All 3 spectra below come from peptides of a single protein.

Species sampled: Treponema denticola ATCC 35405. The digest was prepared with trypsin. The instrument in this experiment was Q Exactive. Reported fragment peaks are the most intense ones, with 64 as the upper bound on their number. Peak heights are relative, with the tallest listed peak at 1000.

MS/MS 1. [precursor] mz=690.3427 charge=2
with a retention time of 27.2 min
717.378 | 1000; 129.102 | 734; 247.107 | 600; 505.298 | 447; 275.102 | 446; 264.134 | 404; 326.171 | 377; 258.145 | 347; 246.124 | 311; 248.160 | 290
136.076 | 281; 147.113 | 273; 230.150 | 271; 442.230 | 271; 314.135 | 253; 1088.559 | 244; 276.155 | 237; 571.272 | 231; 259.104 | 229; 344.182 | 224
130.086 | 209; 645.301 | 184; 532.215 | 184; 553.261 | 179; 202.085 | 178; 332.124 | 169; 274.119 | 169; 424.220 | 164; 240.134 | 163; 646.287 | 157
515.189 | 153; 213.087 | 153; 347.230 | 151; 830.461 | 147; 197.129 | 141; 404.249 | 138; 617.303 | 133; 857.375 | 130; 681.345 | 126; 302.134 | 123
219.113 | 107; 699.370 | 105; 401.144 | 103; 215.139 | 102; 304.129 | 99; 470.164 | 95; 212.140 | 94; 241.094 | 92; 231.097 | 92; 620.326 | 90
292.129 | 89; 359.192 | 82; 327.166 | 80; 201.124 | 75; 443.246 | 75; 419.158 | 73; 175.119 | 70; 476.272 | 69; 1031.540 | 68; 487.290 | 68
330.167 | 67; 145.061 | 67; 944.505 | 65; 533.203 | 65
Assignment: QYGSNLPDTKEK
Chance of being right: 99%
Next best: none
Identified fragments:
717.378 | 1000 = y6; 129.102 | 734 = y1-H2O; 247.107 | 600 = ?; 505.298 | 447 = y4; 275.102 | 446 = b2-NH3; 264.134 | 404 = a2; 326.171 | 377 = int(LPD); 258.145 | 347 = y2-H2O; 246.124 | 311 = ?; 248.160 | 290 = ?
136.076 | 281 = imm Y; 147.113 | 273 = y1; 230.150 | 271 = int(TK); 442.230 | 271 = int(PDTK); 314.135 | 253 = int(PDT); 1088.559 | 244 = y10; 276.155 | 237 = y2; 571.272 | 231 = int(PDTKE); 259.104 | 229 = int(GSN); 344.182 | 224 = ?
130.086 | 209 = y1-NH3; 645.301 | 184 = b6-H2O; 532.215 | 184 = b5-H2O; 553.261 | 179 = ?; 202.085 | 178 = ?; 332.124 | 169 = b3-NH3; 274.119 | 169 = b2-H2O; 424.220 | 164 = ?; 240.134 | 163 = ?; 646.287 | 157 = b6-NH3
515.189 | 153 = ?; 213.087 | 153 = int(PD); 347.230 | 151 = ?; 830.461 | 147 = y7; 197.129 | 141 = ?; 404.249 | 138 = y3; 617.303 | 133 = y11-H2O^2; 857.375 | 130 = b8-H2O; 681.345 | 126 = parent-H2O^2; 302.134 | 123 = ?
219.113 | 107 = ?; 699.370 | 105 = y6-H2O; 401.144 | 103 = ?; 215.139 | 102 = ?; 304.129 | 99 = ?; 470.164 | 95 = ?; 212.140 | 94 = int(TK-H2O); 241.094 | 92 = int(GSN-H2O); 231.097 | 92 = ?; 620.326 | 90 = y5
292.129 | 89 = b2; 359.192 | 82 = y6^2; 327.166 | 80 = ?; 201.124 | 75 = ?; 443.246 | 75 = ?; 419.158 | 73 = b4-NH3; 175.119 | 70 = ?; 476.272 | 69 = ?; 1031.540 | 68 = y9; 487.290 | 68 = y4-H2O
330.167 | 67 = ?; 145.061 | 67 = int(GS); 944.505 | 65 = y8; 533.203 | 65 = b5-NH3

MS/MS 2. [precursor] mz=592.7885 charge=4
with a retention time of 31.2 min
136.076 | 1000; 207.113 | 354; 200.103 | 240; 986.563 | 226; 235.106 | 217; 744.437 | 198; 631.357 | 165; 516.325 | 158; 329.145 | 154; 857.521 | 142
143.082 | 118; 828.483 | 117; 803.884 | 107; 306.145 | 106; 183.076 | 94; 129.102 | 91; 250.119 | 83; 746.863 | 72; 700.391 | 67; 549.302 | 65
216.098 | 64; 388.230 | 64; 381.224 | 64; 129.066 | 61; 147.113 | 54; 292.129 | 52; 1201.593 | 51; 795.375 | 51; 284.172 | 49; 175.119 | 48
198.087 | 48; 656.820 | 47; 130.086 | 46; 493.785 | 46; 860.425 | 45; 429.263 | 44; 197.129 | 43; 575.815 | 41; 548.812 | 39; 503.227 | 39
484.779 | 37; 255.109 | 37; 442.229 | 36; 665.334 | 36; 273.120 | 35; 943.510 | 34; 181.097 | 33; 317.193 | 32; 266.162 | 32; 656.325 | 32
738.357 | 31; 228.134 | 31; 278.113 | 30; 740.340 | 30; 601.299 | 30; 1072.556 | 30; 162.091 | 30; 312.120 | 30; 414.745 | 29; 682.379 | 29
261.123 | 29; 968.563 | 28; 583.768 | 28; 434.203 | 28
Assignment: YAAAGSQINYQEEDKRYPHK
Chance of being right: 99%
Next best: none
Identified fragments:
136.076 | 1000 = imm Y; 207.113 | 354 = a2; 200.103 | 240 = int(AAG); 986.563 | 226 = ?; 235.106 | 217 = b2; 744.437 | 198 = ?; 631.357 | 165 = ?; 516.325 | 158 = ?; 329.145 | 154 = ?; 857.521 | 142 = ?
143.082 | 118 = int(AA); 828.483 | 117 = y6; 803.884 | 107 = y12^2; 306.145 | 106 = b3; 183.076 | 94 = ?; 129.102 | 91 = y1-H2O; 250.119 | 83 = int(NY-CO); 746.863 | 72 = y11^2; 700.391 | 67 = y5; 549.302 | 65 = ?
216.098 | 64 = int(SQ); 388.230 | 64 = ?; 381.224 | 64 = y3; 129.066 | 61 = int(AG); 147.113 | 54 = y1; 292.129 | 52 = int(YQ); 1201.593 | 51 = y9; 795.375 | 51 = y12-NH3^2; 284.172 | 49 = y2; 175.119 | 48 = ?
198.087 | 48 = int(SQ-H2O); 656.820 | 47 = y10-NH3^2; 130.086 | 46 = y1-NH3; 493.785 | 46 = ?; 860.425 | 45 = y13^2; 429.263 | 44 = ?; 197.129 | 43 = ?; 575.815 | 41 = ?; 548.812 | 39 = ?; 503.227 | 39 = b6-H2O
484.779 | 37 = ?; 255.109 | 37 = int(GSQ-H2O); 442.229 | 36 = ?; 665.334 | 36 = y10^2; 273.120 | 35 = int(GSQ); 943.510 | 34 = y7; 181.097 | 33 = ?; 317.193 | 32 = ?; 266.162 | 32 = y2-H2O; 656.325 | 32 = y10-H2O^2
738.357 | 31 = ?; 228.134 | 31 = int(IN); 278.113 | 30 = int(NY); 740.340 | 30 = ?; 601.299 | 30 = y9^2; 1072.556 | 30 = y8; 162.091 | 30 = ?; 312.120 | 30 = ?; 414.745 | 29 = y6^2; 682.379 | 29 = ?
261.123 | 29 = int(YP); 968.563 | 28 = ?; 583.768 | 28 = ?; 434.203 | 28 = b5

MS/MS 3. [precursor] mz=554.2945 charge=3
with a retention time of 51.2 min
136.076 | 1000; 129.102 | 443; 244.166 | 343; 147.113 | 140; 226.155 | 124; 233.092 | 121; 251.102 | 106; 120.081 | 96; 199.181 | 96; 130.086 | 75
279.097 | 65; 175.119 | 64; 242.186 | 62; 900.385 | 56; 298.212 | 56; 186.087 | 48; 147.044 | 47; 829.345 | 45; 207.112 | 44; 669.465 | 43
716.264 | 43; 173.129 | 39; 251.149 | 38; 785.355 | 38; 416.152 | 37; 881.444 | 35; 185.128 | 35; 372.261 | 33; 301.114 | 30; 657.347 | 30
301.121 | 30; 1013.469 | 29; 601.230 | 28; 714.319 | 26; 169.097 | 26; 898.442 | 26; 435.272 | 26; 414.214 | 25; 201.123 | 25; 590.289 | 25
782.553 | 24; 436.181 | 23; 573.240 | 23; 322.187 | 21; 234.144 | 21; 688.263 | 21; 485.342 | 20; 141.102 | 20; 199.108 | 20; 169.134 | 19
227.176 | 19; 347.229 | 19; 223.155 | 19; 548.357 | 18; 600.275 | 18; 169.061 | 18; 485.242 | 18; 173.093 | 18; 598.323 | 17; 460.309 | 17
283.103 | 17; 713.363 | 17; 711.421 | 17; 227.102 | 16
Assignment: YDGQDYHLAILKPK
Chance of being right: 99%
Next best: none
Identified fragments:
136.076 | 1000 = imm Y; 129.102 | 443 = y1-H2O; 244.166 | 343 = y2; 147.113 | 140 = y1; 226.155 | 124 = y2-H2O; 233.092 | 121 = ?; 251.102 | 106 = a2; 120.081 | 96 = ?; 199.181 | 96 = int(IL-CO); 130.086 | 75 = y1-NH3
279.097 | 65 = b2; 175.119 | 64 = ?; 242.186 | 62 = int(LK); 900.385 | 56 = ?; 298.212 | 56 = int(LAI); 186.087 | 48 = int(GQ); 147.044 | 47 = ?; 829.345 | 45 = ?; 207.112 | 44 = ?; 669.465 | 43 = y6
716.264 | 43 = ?; 173.129 | 39 = ?; 251.149 | 38 = int(HL); 785.355 | 38 = ?; 416.152 | 37 = ?; 881.444 | 35 = ?; 185.128 | 35 = int(LA); 372.261 | 33 = y3; 301.114 | 30 = int(DGQ); 657.347 | 30 = ?
301.121 | 30 = ?; 1013.469 | 29 = ?; 601.230 | 28 = ?; 714.319 | 26 = ?; 169.097 | 26 = ?; 898.442 | 26 = ?; 435.272 | 26 = int(HLAI); 414.214 | 25 = int(YHL); 201.123 | 25 = ?; 590.289 | 25 = ?
782.553 | 24 = y7; 436.181 | 23 = ?; 573.240 | 23 = ?; 322.187 | 21 = int(HLA); 234.144 | 21 = ?; 688.263 | 21 = ?; 485.342 | 20 = y4; 141.102 | 20 = ?; 199.108 | 20 = ?; 169.134 | 19 = ?
227.176 | 19 = int(IL); 347.229 | 19 = ?; 223.155 | 19 = int(HL-CO); 548.357 | 18 = ?; 600.275 | 18 = ?; 169.061 | 18 = ?; 485.242 | 18 = ?; 173.093 | 18 = ?; 598.323 | 17 = ?; 460.309 | 17 = y8^2
283.103 | 17 = ?; 713.363 | 17 = ?; 711.421 | 17 = ?; 227.102 | 16 = ?

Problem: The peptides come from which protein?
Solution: VWFA domain-containing protein (TDE_2694, Q73J82).

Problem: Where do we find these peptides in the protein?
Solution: QYGSNLPDTKEK (117-128), YAAAGSQINYQEEDKRYPHK (510-529), YDGQDYHLAILKPK (674-687).

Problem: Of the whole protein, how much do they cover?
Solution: 6% coverage, from 46 of 740 residues.